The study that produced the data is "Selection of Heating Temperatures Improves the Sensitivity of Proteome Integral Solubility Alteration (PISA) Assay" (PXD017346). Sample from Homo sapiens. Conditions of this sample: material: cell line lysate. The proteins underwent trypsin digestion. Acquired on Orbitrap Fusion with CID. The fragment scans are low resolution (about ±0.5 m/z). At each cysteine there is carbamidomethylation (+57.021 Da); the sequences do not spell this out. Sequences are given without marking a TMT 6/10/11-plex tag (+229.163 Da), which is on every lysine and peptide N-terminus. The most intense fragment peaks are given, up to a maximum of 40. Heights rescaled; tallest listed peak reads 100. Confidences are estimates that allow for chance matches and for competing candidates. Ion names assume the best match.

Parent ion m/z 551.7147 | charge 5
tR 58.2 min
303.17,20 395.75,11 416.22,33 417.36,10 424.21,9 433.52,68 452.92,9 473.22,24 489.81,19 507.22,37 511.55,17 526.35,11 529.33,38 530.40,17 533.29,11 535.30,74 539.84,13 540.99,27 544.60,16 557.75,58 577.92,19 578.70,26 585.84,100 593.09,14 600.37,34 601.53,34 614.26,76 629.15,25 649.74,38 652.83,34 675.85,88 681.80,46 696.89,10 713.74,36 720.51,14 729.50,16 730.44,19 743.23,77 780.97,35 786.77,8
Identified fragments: 303.17 y2, 416.22 y3, 417.36 y3+i, 529.33 y4, 530.40 y4+i, 593.09 b9^2, 600.37 y5, 720.51 y13-18^2, 729.50 y13^2
Assignment: IGLIHGHQVIPWGDMASLALLQR
Confidence: 90%
Modified residues: only the fixed ones | Theoretical neutral mass: 2753.5366 Da | Bonds covered: 6 of 22 | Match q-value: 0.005 | Source protein: Vacuolar protein sorting-associated protein 29 (VPS29, Q9UBQ0) | Organism: Homo sapiens | Observed mass: 2753.537 Da | Stretches of unproven order: I1-V9, P11-L18, Q22-R23